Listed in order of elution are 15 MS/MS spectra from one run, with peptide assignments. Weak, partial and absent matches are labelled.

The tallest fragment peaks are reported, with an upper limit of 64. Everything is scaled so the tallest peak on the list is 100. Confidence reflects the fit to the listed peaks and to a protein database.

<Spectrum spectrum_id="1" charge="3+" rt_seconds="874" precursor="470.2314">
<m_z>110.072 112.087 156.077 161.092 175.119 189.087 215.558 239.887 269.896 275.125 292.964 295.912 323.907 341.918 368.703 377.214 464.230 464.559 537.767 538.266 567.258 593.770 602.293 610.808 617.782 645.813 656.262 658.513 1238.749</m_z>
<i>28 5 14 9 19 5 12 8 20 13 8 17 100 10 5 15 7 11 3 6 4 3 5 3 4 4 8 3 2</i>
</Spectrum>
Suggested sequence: TSQSHDRRHER [0.90]
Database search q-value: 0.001 | Organism: Mus musculus
Fragment annotation:
ion	m/z
y1+	175.12
y5++	377.21
y9++	610.81
b2+	189.09
b6+	656.26
b10++	617.78
y5-NH3++	368.70
y8-H2O++	537.77
y8-NH3++	538.27
y9-NH3++	602.29
y10-NH3++	645.81
a2+	161.09
precursor-H2O+++	464.23
precursor-NH3+++	464.56
Imm-H	110.07
Imm-R-NH3	112.09

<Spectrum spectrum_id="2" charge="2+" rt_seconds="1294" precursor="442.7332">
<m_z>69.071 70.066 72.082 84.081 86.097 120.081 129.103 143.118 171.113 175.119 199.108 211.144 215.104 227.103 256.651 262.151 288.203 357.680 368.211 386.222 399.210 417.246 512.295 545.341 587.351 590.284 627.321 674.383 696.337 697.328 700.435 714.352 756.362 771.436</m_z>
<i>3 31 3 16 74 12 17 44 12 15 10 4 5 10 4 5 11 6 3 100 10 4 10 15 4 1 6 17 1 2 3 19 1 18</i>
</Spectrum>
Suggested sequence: GLSDIHSR [0.99]
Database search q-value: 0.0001 | Organism: Mus musculus
Fragment annotation:
ion	m/z
y1+	175.12
y2+	262.15
y3+	399.21
y4+	512.30
y4++	256.65
y5+	627.32
y6+	714.35
y6++	357.68
b2+	171.11
y6-H2O+	696.34
y6-NH3+	697.33
a2+	143.12
Imm-L/I	86.10

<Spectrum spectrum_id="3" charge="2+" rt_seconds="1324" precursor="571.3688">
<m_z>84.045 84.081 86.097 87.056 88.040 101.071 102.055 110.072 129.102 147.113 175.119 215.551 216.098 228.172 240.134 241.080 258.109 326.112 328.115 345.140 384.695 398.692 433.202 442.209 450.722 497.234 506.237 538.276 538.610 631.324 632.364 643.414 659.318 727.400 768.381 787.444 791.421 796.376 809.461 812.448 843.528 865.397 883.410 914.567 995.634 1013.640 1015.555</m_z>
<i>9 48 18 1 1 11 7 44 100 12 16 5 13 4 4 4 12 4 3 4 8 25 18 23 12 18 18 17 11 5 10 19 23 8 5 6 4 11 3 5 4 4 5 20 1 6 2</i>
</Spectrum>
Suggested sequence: KVATVPGTLKK [0.90]
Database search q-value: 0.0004 | Organism: Mus musculus
Fragment annotation:
ion	m/z
y1+	147.11
y6+	643.41
y8+	843.53
y9+	914.57
y10+	1013.64
b2+	228.17
b10+	995.63
y1-H2O+	129.10
Imm-K-NH3	84.08
Imm-L/I	86.10

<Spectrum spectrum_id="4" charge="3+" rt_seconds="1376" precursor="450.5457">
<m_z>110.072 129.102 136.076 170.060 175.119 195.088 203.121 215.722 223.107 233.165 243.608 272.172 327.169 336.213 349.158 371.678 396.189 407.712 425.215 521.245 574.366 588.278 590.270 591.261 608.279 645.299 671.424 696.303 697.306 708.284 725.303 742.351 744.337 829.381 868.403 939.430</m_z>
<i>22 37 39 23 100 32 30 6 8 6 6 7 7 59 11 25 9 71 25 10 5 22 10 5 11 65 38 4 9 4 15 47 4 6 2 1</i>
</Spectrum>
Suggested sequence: GHPTQSPGYSYR [0.99]
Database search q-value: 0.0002 | Organism: Mus musculus
Fragment annotation:
ion	m/z
y1+	175.12
y3+	425.22
y4+	588.28
y5+	645.30
y6+	742.35
y6++	371.68
y7+	829.38
b2+	195.09
b5+	521.25
b6+	608.28
y8-H2O+	939.43
b6-H2O+	590.27
b8-H2O+	744.34
internal-PTQ	327.17
Imm-H	110.07
Imm-Y	136.08

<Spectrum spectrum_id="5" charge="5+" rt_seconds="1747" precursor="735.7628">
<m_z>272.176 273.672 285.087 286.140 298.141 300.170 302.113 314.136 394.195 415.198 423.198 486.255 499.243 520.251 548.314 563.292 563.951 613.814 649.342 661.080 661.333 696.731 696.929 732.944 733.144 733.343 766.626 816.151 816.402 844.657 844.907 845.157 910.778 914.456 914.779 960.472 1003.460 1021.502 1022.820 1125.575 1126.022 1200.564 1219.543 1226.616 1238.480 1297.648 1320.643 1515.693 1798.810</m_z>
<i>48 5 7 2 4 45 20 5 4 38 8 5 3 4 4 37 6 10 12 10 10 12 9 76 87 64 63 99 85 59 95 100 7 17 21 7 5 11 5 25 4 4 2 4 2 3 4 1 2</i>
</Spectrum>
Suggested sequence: IWDPTPSHTPAGAATPGRGDTPGHATPGHGGATSSARK [0.90]
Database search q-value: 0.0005 | Organism: Mus musculus
Fragment annotation:
ion	m/z
y5+	548.31
y10++	486.26
y12+	1125.58
y12++	563.29
y13+	1226.62
y13++	613.81
y14+	1297.65
y14++	649.34
y18+++	563.95
y29++	1320.64
y30+++	914.46
y33+++	1021.50
b2+	300.17
b3+	415.20
a2+	272.18
internal-TPS	286.14
internal-DPT	314.14
internal-TPSH	423.20
internal-PTPSH	520.25

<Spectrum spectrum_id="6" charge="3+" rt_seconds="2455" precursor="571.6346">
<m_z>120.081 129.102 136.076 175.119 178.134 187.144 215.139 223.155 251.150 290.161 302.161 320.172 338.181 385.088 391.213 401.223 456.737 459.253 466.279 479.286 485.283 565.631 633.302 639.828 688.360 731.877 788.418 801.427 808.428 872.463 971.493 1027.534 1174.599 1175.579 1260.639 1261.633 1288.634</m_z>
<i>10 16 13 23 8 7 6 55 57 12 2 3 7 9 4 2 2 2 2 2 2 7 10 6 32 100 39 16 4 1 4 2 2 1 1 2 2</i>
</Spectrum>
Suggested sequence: HLSPSFSRPPSMTIR [0.90]
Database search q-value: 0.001 | Organism: Mus musculus
Fragment annotation:
ion	m/z
y1+	175.12
y7+	801.43
y11++	639.83
y12++	688.36
y13++	731.88
y14++	788.42
b2+	251.15
b3+	338.18
b8++	456.74
y9-NH3+	1027.53
y10-NH3+	1174.60
y11-H2O+	1260.64
y11-NH3+	1261.63
b3-H2O+	320.17
a2+	223.16
precursor-H2O+++	565.63
internal-TI-CO	187.14
internal-TI	215.14
Imm-F	120.08

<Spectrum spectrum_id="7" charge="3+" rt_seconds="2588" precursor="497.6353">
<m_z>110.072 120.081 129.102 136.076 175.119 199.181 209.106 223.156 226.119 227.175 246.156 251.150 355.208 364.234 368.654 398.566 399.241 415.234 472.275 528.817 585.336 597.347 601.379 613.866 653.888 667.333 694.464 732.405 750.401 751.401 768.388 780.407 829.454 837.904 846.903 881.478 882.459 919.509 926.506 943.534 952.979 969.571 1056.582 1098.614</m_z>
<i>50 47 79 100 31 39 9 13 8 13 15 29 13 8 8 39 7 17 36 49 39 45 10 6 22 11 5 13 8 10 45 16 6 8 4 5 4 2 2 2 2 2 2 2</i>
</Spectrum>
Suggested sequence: ALIHLAGVSLGQRR [0.90]
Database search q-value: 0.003 | Organism: Mus musculus
Fragment annotation:
ion	m/z
y1+	175.12
y9+	943.53
y9++	472.28
y10++	528.82
y11++	597.35
y11+++	398.57
y12++	653.89
y7-H2O++	399.24
b6-H2O+	601.38
internal-LIH	364.23
Imm-H	110.07

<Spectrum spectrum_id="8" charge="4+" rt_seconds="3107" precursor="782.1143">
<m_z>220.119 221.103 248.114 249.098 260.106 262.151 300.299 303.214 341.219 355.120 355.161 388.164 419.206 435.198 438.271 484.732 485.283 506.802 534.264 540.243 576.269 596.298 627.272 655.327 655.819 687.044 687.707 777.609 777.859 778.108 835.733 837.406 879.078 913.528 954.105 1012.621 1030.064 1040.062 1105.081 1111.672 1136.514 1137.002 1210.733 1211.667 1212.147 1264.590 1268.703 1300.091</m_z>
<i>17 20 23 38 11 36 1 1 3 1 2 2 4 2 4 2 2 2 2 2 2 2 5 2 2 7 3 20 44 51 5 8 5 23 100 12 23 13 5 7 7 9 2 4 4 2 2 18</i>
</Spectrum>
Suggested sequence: QHPEEASERGYFQRFEEPAPLSYDSR [0.60]
Fragment annotation:
ion	m/z
y2+	262.15
y4+	540.24
y5+	627.27
y7+	837.41
y7++	419.21
y21+++	835.73
y24+++	954.11
b2-H2O+	248.11
b2-NH3+	249.10
b19-NH3++	1136.51
precursor-H2O++++	777.61
precursor-NH3++++	777.86
internal-PLSYD	576.27
precursor-NH3++++ isotope	778.11
Likely interfering peptide: MQQENMKPQEQLTLEPYERDHAVVVGVYRPPPK/5 at m/z 782.20, with b2+ 260.11, y3+ 341.22, b3+ 388.16, y4+ 438.27, y8+ 913.53, y11+ 1210.73

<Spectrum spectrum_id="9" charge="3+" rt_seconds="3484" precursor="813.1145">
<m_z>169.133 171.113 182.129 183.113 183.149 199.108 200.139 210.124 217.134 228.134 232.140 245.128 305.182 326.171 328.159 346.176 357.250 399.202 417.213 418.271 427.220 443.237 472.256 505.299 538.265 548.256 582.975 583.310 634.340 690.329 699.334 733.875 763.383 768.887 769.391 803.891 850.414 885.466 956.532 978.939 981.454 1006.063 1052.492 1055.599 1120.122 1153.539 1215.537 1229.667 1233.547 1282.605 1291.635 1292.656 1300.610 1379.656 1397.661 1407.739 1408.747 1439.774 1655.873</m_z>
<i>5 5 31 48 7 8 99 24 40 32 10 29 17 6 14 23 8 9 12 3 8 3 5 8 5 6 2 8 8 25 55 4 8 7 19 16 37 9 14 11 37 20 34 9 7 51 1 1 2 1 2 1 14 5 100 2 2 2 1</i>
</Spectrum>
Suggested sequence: TPEVVQSTRPIIEGSISQGTPIK [0.90]
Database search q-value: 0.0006 | Organism: Mus musculus
Fragment annotation:
ion	m/z
y3+	357.25
y12+	1229.67
y18++	956.53
y19++	1006.06
y20++	1055.60
y21++	1120.12
b2+	199.11
b4+	427.22
a2+	171.11

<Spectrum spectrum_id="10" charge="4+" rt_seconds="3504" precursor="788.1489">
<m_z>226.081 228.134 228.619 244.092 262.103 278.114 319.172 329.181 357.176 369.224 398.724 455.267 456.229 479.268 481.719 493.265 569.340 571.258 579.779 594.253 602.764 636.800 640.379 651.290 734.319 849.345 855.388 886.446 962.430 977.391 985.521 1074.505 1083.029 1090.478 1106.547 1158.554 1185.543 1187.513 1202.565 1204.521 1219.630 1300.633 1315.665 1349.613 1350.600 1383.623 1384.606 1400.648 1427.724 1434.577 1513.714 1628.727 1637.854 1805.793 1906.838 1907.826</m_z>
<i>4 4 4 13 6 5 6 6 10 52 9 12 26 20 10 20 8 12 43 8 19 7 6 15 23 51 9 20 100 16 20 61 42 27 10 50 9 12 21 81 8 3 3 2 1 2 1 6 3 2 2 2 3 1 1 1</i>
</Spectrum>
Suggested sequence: VGRKDGQMLPGEDEPLHALVTANTMENVK [0.60]
Fragment annotation:
ion	m/z
y10+	1106.55
y11+	1219.63
y13+	1427.72
y15+	1637.85
y20++	1083.03
b9+	985.52
b9++	493.27
b9+++	329.18
y20-NH3++	1074.51
Likely interfering peptide: SSSLQGMDMASLPPR/2 at m/z 788.88, with b3+ 262.10, y3+ 369.22, y5+ 569.34, y6+ 640.38, y8+ 886.45, y11+ 1202.57

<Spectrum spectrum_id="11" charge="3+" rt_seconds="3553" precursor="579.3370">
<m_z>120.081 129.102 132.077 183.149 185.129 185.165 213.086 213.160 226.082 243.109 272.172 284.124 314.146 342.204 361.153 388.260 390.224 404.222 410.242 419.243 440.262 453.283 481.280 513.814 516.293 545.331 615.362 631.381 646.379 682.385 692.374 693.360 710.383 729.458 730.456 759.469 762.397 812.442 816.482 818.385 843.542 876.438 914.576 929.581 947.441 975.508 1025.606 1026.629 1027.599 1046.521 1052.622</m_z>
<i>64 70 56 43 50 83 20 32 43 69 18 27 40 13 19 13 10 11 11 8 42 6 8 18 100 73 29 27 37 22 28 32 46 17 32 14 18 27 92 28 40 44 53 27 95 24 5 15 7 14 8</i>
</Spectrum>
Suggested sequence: QKGLPDAPLGLTPSLTK [0.90]
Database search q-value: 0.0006 | Organism: Mus musculus
Fragment annotation:
ion	m/z
y5+	545.33
y6+	646.38
y7+	759.47
y8+	816.48
y9+	929.58
y10+	1026.63
y10++	513.81
b7+	710.38
b8++	404.22
y1-H2O+	129.10
b2-H2O++	120.08
b4-NH3+	410.24
b7-H2O+	692.37
b7-NH3+	693.36
a7+	682.39
internal-PDA	284.12

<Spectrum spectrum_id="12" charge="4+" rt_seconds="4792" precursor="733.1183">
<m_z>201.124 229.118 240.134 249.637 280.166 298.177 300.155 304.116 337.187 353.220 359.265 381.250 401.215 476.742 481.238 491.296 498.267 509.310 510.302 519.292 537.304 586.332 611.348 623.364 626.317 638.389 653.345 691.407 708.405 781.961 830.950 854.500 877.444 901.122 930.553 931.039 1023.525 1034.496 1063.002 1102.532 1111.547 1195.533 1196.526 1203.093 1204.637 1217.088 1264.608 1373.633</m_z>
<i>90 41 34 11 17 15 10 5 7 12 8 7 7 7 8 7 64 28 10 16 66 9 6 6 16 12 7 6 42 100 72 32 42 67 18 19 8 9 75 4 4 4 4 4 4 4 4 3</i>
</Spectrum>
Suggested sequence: DLASYAINPERFREEFEGPPLPPER [0.90]
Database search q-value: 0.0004 | Organism: Mus musculus
Fragment annotation:
ion	m/z
y3+	401.22
y4+	498.27
y4++	249.64
y5+	611.35
y6+	708.41
y22+++	877.44
y23+++	901.12
b2+	229.12
b3+	300.16
b17++	1034.50
b18++	1063.00
y4-NH3+	481.24
b19-H2O++	1102.53
a2+	201.12

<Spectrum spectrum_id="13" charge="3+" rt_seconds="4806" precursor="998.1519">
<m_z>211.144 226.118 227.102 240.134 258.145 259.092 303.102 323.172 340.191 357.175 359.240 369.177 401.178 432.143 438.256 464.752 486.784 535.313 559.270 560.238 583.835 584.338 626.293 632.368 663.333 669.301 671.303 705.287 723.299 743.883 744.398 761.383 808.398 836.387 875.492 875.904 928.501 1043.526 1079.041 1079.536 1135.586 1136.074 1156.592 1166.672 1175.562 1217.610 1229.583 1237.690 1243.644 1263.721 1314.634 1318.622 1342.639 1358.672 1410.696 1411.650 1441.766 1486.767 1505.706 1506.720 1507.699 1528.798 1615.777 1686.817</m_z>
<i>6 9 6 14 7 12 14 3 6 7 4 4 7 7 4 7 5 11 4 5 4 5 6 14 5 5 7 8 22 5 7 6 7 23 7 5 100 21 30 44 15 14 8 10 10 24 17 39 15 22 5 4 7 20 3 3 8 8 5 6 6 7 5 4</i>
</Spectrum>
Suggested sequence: [Acetyl]-MEEKYLPELMAEKDSLDPSFTHALR [0.99]
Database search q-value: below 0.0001 | Organism: Mus musculus
Fragment annotation:
ion	m/z
y3+	359.24
y8+	928.50
y8++	464.75
y9+	1043.53
y10+	1156.59
y11+	1243.64
y12+	1358.67
y13+	1486.77
y13++	743.88
y14++	808.40
y15+	1686.82
y19++	1079.04
y20++	1135.59
b2+	303.10
b3+	432.14
b4+	560.24
b5+	723.30
b6+	836.39
b9+	1175.56
b5-H2O+	705.29
internal-LP	211.14
internal-PE	227.10
internal-EK-H2O	240.13
internal-EK	258.15
internal-EE	259.09
internal-PELMAE	671.30
y19++ isotope	1079.54

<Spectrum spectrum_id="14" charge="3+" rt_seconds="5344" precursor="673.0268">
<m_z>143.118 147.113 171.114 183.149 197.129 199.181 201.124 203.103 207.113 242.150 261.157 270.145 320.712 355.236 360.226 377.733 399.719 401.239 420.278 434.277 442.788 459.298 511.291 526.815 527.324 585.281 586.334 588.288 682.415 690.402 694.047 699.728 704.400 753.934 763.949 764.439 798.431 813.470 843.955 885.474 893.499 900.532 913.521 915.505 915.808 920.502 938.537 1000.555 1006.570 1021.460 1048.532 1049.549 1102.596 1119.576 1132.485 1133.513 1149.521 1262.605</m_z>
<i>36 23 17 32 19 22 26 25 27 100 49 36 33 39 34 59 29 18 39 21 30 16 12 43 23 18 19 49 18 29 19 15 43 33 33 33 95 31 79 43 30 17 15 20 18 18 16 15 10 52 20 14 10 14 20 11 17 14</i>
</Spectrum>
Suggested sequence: GAIILSSLLQSCDQEVVNK [0.99]
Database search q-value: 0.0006 | Organism: Mus musculus
Fragment annotation:
ion	m/z
y1+	147.11
y2+	261.16
y3+	360.23
y4+	459.30
y9+	1021.46
y10+	1149.52
y11+	1262.61
b3+	242.15
b4+	355.24
y10-NH3+	1132.49
internal-ILSS	401.24

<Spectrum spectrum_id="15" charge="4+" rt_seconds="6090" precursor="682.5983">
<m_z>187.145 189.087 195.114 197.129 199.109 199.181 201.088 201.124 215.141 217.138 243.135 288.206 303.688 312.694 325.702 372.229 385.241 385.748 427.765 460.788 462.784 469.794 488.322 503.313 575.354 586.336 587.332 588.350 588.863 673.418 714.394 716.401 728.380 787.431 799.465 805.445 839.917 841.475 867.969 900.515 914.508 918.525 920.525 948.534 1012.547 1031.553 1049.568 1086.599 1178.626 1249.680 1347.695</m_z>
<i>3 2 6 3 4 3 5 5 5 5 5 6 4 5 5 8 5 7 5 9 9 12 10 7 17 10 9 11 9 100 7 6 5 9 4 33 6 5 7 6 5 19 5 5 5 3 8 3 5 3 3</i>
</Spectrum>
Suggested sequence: VGAGDSQLKGVSTFMAEM[Oxidation]LETASILR [0.60]
Fragment annotation:
ion	m/z
y2+	288.21
y4+	488.32
y9+	1049.57
y10+	1178.63
b11+	1012.55
b14+	1347.70
b17++	839.92
y9-H2O+	1031.55

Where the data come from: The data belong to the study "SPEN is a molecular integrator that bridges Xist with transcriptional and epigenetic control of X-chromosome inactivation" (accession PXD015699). The sample analysed here came from Mus musculus. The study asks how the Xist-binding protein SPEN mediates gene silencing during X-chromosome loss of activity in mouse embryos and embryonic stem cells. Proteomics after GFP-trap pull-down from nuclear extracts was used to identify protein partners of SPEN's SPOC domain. For digestion, trypsin was used. The mass spectrometer used was Q Exactive HF-X, with HCD as the fragmentation method.